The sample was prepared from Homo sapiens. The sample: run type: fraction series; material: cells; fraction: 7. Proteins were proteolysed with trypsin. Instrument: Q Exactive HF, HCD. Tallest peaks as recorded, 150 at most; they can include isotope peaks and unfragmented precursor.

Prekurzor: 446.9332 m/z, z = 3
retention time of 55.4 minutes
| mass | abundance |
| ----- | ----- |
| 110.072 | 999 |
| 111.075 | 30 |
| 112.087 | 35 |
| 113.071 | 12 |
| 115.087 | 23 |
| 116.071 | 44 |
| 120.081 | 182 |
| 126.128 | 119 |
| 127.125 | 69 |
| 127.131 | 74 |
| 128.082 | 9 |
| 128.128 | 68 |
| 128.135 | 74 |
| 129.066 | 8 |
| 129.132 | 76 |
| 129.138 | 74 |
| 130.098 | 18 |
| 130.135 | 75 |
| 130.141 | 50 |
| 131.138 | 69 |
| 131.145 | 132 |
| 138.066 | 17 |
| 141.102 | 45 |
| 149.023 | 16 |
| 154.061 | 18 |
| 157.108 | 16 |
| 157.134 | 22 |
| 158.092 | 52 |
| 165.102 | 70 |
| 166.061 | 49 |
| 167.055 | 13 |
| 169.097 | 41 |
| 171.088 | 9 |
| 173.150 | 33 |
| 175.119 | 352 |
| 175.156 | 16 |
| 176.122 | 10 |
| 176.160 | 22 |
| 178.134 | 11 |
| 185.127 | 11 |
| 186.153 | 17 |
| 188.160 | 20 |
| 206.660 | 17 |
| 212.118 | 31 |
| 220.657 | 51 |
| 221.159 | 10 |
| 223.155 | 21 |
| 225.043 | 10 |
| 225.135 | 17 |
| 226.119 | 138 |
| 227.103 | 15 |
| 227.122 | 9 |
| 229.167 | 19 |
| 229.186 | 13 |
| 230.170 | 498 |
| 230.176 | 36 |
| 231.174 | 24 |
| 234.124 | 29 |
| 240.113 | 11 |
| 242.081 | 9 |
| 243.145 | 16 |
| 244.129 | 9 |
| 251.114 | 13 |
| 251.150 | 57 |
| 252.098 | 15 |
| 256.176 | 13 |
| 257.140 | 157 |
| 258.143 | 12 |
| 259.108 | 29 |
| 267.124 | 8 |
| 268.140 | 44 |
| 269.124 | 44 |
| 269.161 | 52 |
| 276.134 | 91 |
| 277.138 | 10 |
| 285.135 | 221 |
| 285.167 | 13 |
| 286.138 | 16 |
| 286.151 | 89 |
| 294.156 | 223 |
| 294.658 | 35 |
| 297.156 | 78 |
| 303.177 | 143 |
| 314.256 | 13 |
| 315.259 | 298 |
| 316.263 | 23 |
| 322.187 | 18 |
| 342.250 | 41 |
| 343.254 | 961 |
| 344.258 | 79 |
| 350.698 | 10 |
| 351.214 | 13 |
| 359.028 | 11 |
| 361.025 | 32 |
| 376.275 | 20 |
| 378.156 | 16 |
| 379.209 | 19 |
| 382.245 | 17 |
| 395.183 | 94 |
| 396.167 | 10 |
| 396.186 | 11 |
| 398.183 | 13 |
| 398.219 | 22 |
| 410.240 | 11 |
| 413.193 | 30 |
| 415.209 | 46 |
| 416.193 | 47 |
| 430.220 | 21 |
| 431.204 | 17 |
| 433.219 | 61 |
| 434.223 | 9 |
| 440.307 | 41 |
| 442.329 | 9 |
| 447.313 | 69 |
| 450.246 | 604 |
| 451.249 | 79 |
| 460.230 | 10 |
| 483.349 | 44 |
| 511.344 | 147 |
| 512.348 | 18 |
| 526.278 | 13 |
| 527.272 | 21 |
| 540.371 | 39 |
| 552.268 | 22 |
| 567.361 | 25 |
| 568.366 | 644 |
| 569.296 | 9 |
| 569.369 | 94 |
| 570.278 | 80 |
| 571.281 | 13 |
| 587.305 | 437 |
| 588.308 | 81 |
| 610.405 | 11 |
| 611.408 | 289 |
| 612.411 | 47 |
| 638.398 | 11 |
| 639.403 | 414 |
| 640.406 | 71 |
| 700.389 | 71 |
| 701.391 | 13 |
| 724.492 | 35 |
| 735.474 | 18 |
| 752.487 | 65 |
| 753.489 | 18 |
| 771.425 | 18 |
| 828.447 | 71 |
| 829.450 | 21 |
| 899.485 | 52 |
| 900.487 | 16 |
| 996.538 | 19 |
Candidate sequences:
1. (+229.16)-LPAGAIHFQR 0.99
Calculated mass: 1337.7771 Da
Precursor mass error: +0.5 ppm
Share of listed intensity explained: 86%
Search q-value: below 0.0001
Protein's organism: Homo sapiens
Observed mass: 1337.778 Da
Order not shown by the fragments: none
Fragment annotation: y1 = 175.119 | y2 = 303.177 | y3 = 450.246 | y4 = 587.305 | y4++ = 294.156 | y5 = 700.389 | y5++ = 350.698 | y6 = 771.425 | y7 = 828.447 | y8 = 899.485 | y9 = 996.538 | b1 = 343.254 | b2 = 440.307 | b3 = 511.344 | b4 = 568.366 | b5 = 639.403 | b6 = 752.487 | y1-H2O = 157.108 | y1-NH3 = 158.092 | y2-H2O = 285.167 | y2-NH3 = 286.151 | y3-NH3 = 433.219 | y4-H2O = 569.296 | y4-NH3 = 570.278 | a1 = 315.259 | a3 = 483.349 | a4 = 540.371 | a5 = 611.408 | a6 = 724.492 | int. AG = 129.066 | int. PA-CO = 141.102 | int. AI-CO = 157.134 | int. PA = 169.097 | int. AI = 185.127 | int. IH-CO = 223.155 | int. PAG = 226.119 | int. IH = 251.150 | int. HF-CO = 257.140 | int. FQ = 276.134 | int. HF = 285.135 | int. PAGA = 297.156 | int. AIH = 322.187 | int. GAIH = 379.209 | int. IHF = 398.219 | int. PAGAI = 410.240 | int. HFQ = 413.193 | int. IHFQ = 526.278 | H immonium = 110.072 | R-NH3 immonium = 112.087 | F immonium = 120.081 | intact tag = 230.170 | reporter = 126.128 | reporter = 127.125 | reporter = 127.131 | reporter = 128.128 | reporter = 128.135 | reporter = 129.132 | reporter = 129.138 | reporter = 130.135 | reporter = 130.141 | reporter = 131.138 | reporter = 131.145 | H immonium 13C = 111.075 | y1 13C = 176.122 | int. PAG 13C = 227.122 | intact tag 13C = 231.174 | int. HF-CO 13C = 258.143 | int. FQ 13C = 277.138 | int. HF 13C = 286.138 | y4++ 13C = 294.658 | a1 13C = 316.263 | b1 13C = 344.258 | y3-NH3 13C = 434.223 | y3 13C = 451.249 | b3 13C = 512.348 | b4 13C = 569.369 | y4-NH3 13C = 571.281 | y4 13C = 588.308 | a5 13C = 612.411 | b5 13C = 640.406 | y5 13C = 701.391 | b6 13C = 753.489 | y7 13C = 829.450 | y8 13C = 900.487